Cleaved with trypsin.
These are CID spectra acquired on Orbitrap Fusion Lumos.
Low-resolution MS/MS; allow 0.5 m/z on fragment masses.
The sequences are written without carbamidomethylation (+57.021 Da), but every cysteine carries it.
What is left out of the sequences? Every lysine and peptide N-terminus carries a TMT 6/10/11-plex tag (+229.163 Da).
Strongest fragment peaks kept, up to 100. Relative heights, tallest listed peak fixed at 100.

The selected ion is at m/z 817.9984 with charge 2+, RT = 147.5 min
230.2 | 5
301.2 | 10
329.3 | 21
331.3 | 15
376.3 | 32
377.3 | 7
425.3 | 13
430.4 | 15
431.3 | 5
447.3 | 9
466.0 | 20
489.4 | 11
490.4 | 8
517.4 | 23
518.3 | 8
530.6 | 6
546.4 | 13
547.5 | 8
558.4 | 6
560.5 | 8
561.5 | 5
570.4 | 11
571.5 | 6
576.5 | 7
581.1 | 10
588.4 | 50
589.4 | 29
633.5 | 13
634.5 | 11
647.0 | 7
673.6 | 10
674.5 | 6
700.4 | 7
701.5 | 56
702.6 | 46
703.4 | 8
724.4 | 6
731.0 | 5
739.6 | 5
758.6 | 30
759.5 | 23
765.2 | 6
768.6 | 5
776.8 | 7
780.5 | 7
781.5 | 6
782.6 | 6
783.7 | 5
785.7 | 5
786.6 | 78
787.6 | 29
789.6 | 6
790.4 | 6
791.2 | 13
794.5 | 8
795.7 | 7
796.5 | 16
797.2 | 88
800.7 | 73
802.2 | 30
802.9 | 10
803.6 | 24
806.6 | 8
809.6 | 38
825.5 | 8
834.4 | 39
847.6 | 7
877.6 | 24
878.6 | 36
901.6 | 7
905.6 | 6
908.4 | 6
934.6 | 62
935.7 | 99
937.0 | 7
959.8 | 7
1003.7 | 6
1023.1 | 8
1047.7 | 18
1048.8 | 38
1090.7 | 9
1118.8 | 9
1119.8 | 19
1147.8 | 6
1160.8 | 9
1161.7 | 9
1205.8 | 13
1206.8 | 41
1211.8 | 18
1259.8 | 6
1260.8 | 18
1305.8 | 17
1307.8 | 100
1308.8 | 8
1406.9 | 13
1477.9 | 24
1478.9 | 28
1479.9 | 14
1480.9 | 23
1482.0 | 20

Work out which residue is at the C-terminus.
K, that is, lysine.

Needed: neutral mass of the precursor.
It comes to 1633.982 Da, via (m/z − 1.00728) × 2.

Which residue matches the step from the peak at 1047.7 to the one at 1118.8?
The gap is 71.1, which matches alanine (A), residue mass 71.0.

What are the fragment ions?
[(934.6, "y7"), (701.5, "b5"), (588.4, "b4"), (376.3, "y1"), (758.6, "b6"), (877.6, "y6"), (517.4, "b3"), (1047.7, "y8"), (430.4, "b2"), (331.3, "b1"), (1205.8, "y10"), (633.5, "y4"), (546.4, "y3"), (489.4, "y2 or a3"), (570.4, "b4-H2O"), (1118.8, "y9"), (518.3, "b3 13C"), (560.5, "a4"), (780.5, "y5"), (377.3, "y1 13C"), (1259.8, "b11"), (431.3, "b2 13C")]

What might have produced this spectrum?
* TVSAIGPFSGLK (firm, 99%)

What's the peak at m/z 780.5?
The ion at m/z 780.5 is y5, corresponding to the last 5 residues (FSGLK), charge 1+.

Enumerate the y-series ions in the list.
y1, y3, y4, y5, y6, y7, y8, y9 and y10.